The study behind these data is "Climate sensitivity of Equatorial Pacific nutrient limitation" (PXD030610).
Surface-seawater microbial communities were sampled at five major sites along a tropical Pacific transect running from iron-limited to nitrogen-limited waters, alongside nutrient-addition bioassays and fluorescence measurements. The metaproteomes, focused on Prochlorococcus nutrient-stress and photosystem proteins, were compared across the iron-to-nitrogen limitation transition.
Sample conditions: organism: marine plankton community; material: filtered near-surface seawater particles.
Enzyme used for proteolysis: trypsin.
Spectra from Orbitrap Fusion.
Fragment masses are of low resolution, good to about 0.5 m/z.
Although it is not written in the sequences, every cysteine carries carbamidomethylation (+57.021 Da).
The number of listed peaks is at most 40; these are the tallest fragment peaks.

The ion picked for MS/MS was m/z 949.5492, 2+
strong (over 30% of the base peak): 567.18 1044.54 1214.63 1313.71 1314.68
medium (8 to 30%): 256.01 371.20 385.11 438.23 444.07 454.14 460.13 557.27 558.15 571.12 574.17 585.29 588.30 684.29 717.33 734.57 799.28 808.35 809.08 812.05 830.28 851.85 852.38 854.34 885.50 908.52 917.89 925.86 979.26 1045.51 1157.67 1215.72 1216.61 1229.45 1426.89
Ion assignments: {"y11": 1214.63, "y12": 1313.71, "y12 isotope": 1314.68, "b6-H2O": 567.18, "y9": 1044.54, "y11 isotope": 1215.72, "y7": 830.28, "a6": 557.27, "b7": 684.29, "y6": 717.33, "b6": 585.29, "y9 isotope": 1045.51, "b3": 256.01, "b5-H2O": 454.14, "y5": 588.30, "b9": 854.34, "y13": 1426.89, "b4": 385.11, "y3-H2O": 371.20, "y10": 1157.67}
First choice: ALAESIVGLTLLEAQELK (confidence 0.99)
Formula: C85H148N20O28; Theoretical neutral mass: 1897.0772 Da; Error: +3.5 ppm; Matched intensity: 66%; Observed mass: 1897.084 Da; Order not fixed by the main ion series: A1-A3, T10-L11, A14-K18